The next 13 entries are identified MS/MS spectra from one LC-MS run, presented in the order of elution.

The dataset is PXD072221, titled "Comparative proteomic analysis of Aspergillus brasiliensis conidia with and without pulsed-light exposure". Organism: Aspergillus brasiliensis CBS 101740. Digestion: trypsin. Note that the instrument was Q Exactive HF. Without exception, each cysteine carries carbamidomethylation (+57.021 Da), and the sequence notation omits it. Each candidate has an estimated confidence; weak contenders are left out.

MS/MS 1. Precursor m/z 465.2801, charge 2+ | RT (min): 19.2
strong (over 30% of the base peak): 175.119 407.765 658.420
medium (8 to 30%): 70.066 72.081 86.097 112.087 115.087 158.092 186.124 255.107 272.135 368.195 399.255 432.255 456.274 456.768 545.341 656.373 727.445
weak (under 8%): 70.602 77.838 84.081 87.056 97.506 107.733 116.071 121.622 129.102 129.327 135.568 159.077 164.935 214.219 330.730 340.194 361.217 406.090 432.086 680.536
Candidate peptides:
  DRLIASVR 99%
Neutral mass: 928.546 Da | Stretches of unproven order: none
Peak annotations: 175.119 is y1, 361.217 is y3, 432.255 is y4, 545.341 is y5, 658.420 is y6, 407.765 is y7++, 272.135 is b2, 656.373 is b6, 158.092 is y1-NH3, 399.255 is y7-NH3++, 255.107 is b2-NH3, 368.195 is b3-NH3, 456.274 is prec-H2O++, 456.768 is prec-NH3++, 159.077 is int. AS, 72.081 is Imm-V, 86.097 is Imm-L/I, 112.087 is Imm-R-NH3

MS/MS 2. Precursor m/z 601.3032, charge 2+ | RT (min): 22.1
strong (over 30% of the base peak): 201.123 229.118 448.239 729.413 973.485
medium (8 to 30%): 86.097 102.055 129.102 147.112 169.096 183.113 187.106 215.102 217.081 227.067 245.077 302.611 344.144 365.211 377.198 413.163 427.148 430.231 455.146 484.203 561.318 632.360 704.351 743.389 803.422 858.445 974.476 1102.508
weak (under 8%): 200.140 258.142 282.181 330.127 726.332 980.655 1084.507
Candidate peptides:
  VEDEPAIATEK 99%
Neutral mass: 1200.592 Da | Stretches of unproven order: T9-E10
Peak annotations: 147.112 is y1, 377.198 is y3, 448.239 is y4, 561.318 is y5, 632.360 is y6, 729.413 is y7, 365.211 is y7++, 858.445 is y8, 973.485 is y9, 1102.508 is y10, 229.118 is b2, 344.144 is b3, 129.102 is y1-H2O, 258.142 is y2-H2O, 430.231 is y4-H2O, 1084.507 is y10-H2O, 201.123 is a2, 169.096 is int. PA, 217.081 is int. ED-CO, 227.067 is int. ED-H2O, 245.077 is int. ED, 282.181 is int. PAI, 413.163 is int. DEPA, 86.097 is Imm-L/I, 102.055 is Imm-E

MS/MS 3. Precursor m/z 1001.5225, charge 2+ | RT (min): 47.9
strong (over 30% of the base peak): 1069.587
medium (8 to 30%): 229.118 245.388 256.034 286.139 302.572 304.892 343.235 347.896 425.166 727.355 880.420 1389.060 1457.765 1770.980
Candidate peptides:
  DLGATSSTTVPQTTEAVPVK 90%
Neutral mass: 2001.030 Da | Stretches of unproven order: D1-L2, A4-S6, S7-V10, P11-V17, P18-K20
Peak annotations: 343.235 is y3, 1069.587 is y10, 1457.765 is y14, 229.118 is b2, 286.139 is b3

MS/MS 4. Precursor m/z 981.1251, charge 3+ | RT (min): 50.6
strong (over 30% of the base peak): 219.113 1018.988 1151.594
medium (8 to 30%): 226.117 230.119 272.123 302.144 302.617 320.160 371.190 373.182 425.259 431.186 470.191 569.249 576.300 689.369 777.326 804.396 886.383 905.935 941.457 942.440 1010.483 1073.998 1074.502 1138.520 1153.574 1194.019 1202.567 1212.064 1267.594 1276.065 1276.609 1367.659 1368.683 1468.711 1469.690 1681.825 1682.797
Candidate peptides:
  FATAEEQQPEENVTTDPLHDYTHLR 99%
Neutral mass: 2940.353 Da | Stretches of unproven order: F1-A2, E5-Q7, P9-E10, N12-V13, T15-D16, P17-L18, Y21-T22, H23-R25
Peak annotations: 425.259 is y3, 689.369 is y5, 804.396 is y6, 941.457 is y7, 1151.594 is y9, 576.300 is y9++, 1367.659 is y11, 1468.711 is y12, 1681.825 is y14, 905.935 is y15++, 1018.988 is y17++, 1276.065 is y21++, 219.113 is b2, 320.160 is b3, 777.326 is b7, 1010.483 is y17-NH3++, 1073.998 is y18-H2O++, 1074.502 is y18-NH3++, 1138.520 is y19-NH3++, 1202.567 is y20-H2O++, 373.182 is b4-H2O, 226.117 is int. QP

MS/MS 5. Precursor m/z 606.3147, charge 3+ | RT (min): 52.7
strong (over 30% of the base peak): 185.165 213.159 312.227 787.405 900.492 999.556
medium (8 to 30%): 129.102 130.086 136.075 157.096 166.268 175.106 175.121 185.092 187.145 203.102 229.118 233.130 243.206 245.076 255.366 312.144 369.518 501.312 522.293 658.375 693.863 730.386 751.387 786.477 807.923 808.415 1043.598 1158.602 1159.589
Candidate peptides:
  TTLDEVDAADKLEQIR 90%
Neutral mass: 1815.922 Da | Stretches of unproven order: E5-V6, A8-D10, K11-I15
Peak annotations: 175.121 is y1, 786.477 is y6, 1043.598 is y9, 522.293 is y9++, 1158.602 is y10, 693.863 is y12++, 751.387 is y13++, 807.923 is y14++, 203.102 is b2, 185.092 is b2-H2O, 175.106 is a2

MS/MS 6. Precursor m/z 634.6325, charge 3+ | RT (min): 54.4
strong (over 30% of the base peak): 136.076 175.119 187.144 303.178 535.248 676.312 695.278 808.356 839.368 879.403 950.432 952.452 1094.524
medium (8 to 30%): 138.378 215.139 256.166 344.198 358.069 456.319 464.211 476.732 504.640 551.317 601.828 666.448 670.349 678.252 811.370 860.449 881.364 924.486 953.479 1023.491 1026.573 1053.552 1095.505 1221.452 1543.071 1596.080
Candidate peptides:
  TRDATMYLAALCASSDR 99%
Neutral mass: 1900.876 Da | Stretches of unproven order: T1-M6, S14-D16
Peak annotations: 175.119 is y1, 464.211 is y4, 535.248 is y5, 695.278 is y6, 808.356 is y7, 879.403 is y8, 950.432 is y9, 676.312 is b6, 839.368 is b7, 952.452 is b8, 476.732 is b8++, 1023.491 is b9, 1094.524 is b10, 678.252 is y6-NH3, 256.166 is int. LAA, 136.076 is Imm-Y

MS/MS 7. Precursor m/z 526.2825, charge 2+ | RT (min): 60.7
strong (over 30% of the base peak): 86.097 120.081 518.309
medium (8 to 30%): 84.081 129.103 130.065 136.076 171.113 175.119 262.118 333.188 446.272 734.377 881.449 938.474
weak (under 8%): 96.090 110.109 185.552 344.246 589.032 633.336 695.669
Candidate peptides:
  LGFTDPVFR 99%
Neutral mass: 1050.550 Da | Stretches of unproven order: P6-F8
Peak annotations: 175.119 is y1, 518.309 is y4, 633.336 is y5, 734.377 is y6, 881.449 is y7, 938.474 is y8, 171.113 is b2, 86.097 is Imm-L/I, 120.081 is Imm-F

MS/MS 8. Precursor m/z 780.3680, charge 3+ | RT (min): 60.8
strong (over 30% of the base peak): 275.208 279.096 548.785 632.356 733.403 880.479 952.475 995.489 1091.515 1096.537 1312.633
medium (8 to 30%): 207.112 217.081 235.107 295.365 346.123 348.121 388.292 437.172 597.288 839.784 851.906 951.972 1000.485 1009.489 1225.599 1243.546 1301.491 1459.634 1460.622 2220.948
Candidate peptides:
  SAYDSIKDFSETDFTEDLKK 99%
Neutral mass: 2338.082 Da | Stretches of unproven order: S1-Y3, S5-I6, K7-F9, E16-D17
Peak annotations: 275.208 is y2, 388.292 is y3, 632.356 is y5, 733.403 is y6, 880.479 is y7, 995.489 is y8, 1096.537 is y9, 548.785 is y9++, 1225.599 is y10, 1312.633 is y11, 851.906 is y14++, 951.972 is y16++, 1009.489 is y17++, 437.172 is b4, 1243.546 is b11, 1459.634 is b13, 1000.485 is y17-H2O++, 207.112 is int. AY-CO, 217.081 is int. SE, 235.107 is int. AY, 279.096 is int. YD, 346.123 is int. ETD, 952.475 is y16++ M+1

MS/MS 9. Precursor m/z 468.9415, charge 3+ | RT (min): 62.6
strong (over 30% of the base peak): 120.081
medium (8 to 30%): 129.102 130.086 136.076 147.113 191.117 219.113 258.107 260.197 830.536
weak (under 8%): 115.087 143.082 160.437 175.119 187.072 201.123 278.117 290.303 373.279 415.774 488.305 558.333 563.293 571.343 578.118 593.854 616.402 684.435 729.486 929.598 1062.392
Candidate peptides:
  FAADAVTLKDILK 99%
Neutral mass: 1403.803 Da | Stretches of unproven order: F1-A2, D4-A5
Peak annotations: 147.113 is y1, 260.197 is y2, 373.279 is y3, 488.305 is y4, 616.402 is y5, 729.486 is y6, 830.536 is y7, 415.774 is y7++, 929.598 is y8, 558.333 is y10++, 593.854 is y11++, 219.113 is b2, 129.102 is y1-H2O, 130.086 is y1-NH3, 191.117 is a2, 115.087 is int. AA-CO, 143.082 is int. AA, 187.072 is int. AD, 201.123 is int. VT, 258.107 is int. AAD, 120.081 is Imm-F

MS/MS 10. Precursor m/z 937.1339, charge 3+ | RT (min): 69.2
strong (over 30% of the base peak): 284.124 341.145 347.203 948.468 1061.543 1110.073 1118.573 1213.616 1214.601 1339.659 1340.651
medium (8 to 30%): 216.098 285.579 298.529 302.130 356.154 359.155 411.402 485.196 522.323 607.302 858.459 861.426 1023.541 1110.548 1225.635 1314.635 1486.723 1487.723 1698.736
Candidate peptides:
  [+42.0106]-SATGSQPPTIISANQTPEEEANLNVAK 90%
Neutral mass: 2808.380 Da | Stretches of unproven order: A2-T3, S5-Q6, P7-Q15, P17-E19, E20-K27
Peak annotations: 858.459 is y8, 1213.616 is y11, 607.302 is y11++, 1314.635 is y12, 1118.573 is y21++, 1340.651 is y26++, 302.130 is b3, 359.155 is b4, 1061.543 is y20-NH3++, 1110.073 is y21-NH3++, 284.124 is b3-H2O, 341.145 is b4-H2O, 216.098 is int. SQ, 522.323 is int. PPTII

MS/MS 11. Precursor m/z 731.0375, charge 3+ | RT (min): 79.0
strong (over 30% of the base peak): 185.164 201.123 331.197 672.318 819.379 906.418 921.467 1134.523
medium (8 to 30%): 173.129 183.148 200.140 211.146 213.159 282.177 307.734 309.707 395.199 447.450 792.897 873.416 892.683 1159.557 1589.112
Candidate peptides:
  IVAPIPGM[+15.9949]YVEVSFPEDPSK 90%
Neutral mass: 2190.091 Da | Stretches of unproven order: I1-V2, A3-V10, E11-V12, P15-D17, P18-K20
Peak annotations: 331.197 is y3, 672.318 is y6, 819.379 is y7, 906.418 is y8, 1134.523 is y10, 213.159 is b2, 185.164 is a2

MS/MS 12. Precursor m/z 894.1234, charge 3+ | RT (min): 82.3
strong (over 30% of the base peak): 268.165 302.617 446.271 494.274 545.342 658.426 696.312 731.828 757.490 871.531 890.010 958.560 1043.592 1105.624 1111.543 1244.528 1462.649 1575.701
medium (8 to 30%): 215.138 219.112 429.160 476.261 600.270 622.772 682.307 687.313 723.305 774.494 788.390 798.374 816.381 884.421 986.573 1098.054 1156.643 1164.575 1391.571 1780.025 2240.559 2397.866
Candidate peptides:
  ETNSERVPSEDFALFSNVLVGTIR 90%
Neutral mass: 2679.348 Da | Stretches of unproven order: E1-V7, P8-D11, G21-R24
Peak annotations: 446.271 is y4, 545.342 is y5, 658.426 is y6, 757.490 is y7, 871.531 is y8, 958.560 is y9, 1105.624 is y10, 816.381 is b7, 1244.528 is b11, 622.772 is b11++, 696.312 is b12++, 1462.649 is b13, 731.828 is b13++, 1575.701 is b14, 798.374 is b7-H2O, 687.313 is b12-H2O++, 723.305 is b13-NH3++, 788.390 is a7, 215.138 is int. TI, 219.112 is int. FA, 429.160 is int. PSED

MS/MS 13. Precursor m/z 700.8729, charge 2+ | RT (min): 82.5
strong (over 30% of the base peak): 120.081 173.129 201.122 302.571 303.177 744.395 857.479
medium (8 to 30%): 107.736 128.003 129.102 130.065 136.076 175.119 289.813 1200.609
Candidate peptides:
  SIDDLINVLDQR 90%
Neutral mass: 1399.731 Da | Stretches of unproven order: S1-I2, D3-L5, N7-D10
Peak annotations: 175.119 is y1, 303.177 is y2, 744.395 is y6, 857.479 is y7, 1200.609 is y10, 201.122 is b2, 173.129 is a2